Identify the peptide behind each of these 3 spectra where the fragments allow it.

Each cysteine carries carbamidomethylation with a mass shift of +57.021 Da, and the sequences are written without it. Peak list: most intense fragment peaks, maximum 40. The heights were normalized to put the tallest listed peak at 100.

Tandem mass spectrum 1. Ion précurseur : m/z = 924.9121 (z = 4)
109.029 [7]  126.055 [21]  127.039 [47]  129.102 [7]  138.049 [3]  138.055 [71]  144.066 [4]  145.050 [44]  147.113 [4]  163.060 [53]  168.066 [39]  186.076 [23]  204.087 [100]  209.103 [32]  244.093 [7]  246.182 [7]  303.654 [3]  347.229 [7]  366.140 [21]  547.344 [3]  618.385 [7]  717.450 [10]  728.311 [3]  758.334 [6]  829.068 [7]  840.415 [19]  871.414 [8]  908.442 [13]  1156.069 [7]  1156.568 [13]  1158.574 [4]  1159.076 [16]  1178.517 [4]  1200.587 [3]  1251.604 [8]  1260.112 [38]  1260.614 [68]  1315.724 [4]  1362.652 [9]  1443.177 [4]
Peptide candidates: {"AHGGSGN[Glycan:HexNAc2Hex6]FSWSSSSHLVATVTVK as its M+2 isotope": "90%"}
Observed mass: 3695.619 Da (M+2 peak)
Explained peaks:
109.029 [7](n/a)  126.055 [21](n/a)  127.039 [47](n/a)  129.102 [7](y1-H2O+)  138.049 [3](n/a)  138.055 [71](HexNAc fragment)  144.066 [4](HexNAc fragment)  145.050 [44](n/a)  147.113 [4](y1+)  163.060 [53](n/a)  168.066 [39](HexNAc-2H2O)  186.076 [23](HexNAc-H2O)  204.087 [100](HexNAc)  209.103 [32](b2+)  244.093 [7](n/a)  246.182 [7](y2+)  303.654 [3](n/a)  347.229 [7](y3+)  366.140 [21](HexHexNAc)  547.344 [3](y5+)  618.385 [7](y6+)  717.450 [10](y7+)  728.311 [3](b8+)  758.334 [6](n/a)  829.068 [7](n/a)  840.415 [19](Y1+++)  871.414 [8](n/a)  908.442 [13](n/a)  1156.069 [7](n/a)  1156.568 [13](n/a)  1158.574 [4](Y0++)  1159.076 [16](Y0++ M+1)  1178.517 [4](n/a)  1200.587 [3](n/a)  1251.604 [8](n/a)  1260.112 [38](Y1++)  1260.614 [68](Y1++ M+1)  1315.724 [4](y13+)  1362.652 [9](n/a)  1443.177 [4](n/a)

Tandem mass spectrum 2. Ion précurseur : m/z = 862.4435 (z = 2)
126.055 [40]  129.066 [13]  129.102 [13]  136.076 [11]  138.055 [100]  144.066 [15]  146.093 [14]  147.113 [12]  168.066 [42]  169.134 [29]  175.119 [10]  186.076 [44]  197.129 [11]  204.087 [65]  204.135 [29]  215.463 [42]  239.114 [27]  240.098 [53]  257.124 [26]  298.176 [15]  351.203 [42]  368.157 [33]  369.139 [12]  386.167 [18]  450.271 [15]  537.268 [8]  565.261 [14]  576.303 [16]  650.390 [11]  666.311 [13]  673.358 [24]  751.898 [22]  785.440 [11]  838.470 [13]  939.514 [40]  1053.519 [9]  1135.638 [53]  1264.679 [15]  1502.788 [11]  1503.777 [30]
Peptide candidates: unknown
Observed mass: 1722.872 Da

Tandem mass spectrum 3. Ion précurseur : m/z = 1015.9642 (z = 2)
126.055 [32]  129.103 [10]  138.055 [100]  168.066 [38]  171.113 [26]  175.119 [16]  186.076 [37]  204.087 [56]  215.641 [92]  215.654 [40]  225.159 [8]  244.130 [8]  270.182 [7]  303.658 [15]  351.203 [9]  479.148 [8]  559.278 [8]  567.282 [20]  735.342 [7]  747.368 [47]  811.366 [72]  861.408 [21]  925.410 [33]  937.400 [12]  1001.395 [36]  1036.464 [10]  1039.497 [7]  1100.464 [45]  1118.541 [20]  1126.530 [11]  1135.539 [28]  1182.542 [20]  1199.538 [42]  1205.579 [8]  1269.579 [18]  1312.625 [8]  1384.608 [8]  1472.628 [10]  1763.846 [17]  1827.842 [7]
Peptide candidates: {"IGVSSDSGSINPM[Oxidation]SEGFK with O-linked sugar of composition HexNAc1 (+203.079 Da); the site is not settled": "90%"}
Observed mass: 2029.914 Da
Explained peaks:
126.055 [32](n/a)  129.103 [10](y1-H2O+)  138.055 [100](HexNAc fragment)  168.066 [38](HexNAc-2H2O)  171.113 [26](b2+)  175.119 [16](n/a)  186.076 [37](HexNAc-H2O)  204.087 [56](HexNAc)  215.641 [92](n/a)  215.654 [40](n/a)  225.159 [8](n/a)  244.130 [8](int GVS)  270.182 [7](b3+)  303.658 [15](n/a)  351.203 [9](y3+)  479.148 [8](n/a)  559.278 [8](b6+)  567.282 [20](y5+)  735.342 [7](n/a)  747.368 [47](y7-CH4SO+)  811.366 [72](y7+)  861.408 [21](y8-CH4SO+)  925.410 [33](y8+)  937.400 [12](n/a)  1001.395 [36](n/a)  1036.464 [10](n/a)  1039.497 [7](n/a)  1100.464 [45](n/a)  1118.541 [20](n/a)  1126.530 [11](n/a)  1135.539 [28](n/a)  1182.542 [20](y11+)  1199.538 [42](n/a)  1205.579 [8](y12-CH4SO+)  1269.579 [18](y12+)  1312.625 [8](n/a)  1384.608 [8](y13+)  1472.628 [10](n/a)  1763.846 [17](n/a)  1827.842 [7](Y0+)

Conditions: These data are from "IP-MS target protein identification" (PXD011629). Digestion: trypsin. Precursors were fragmented using HCD.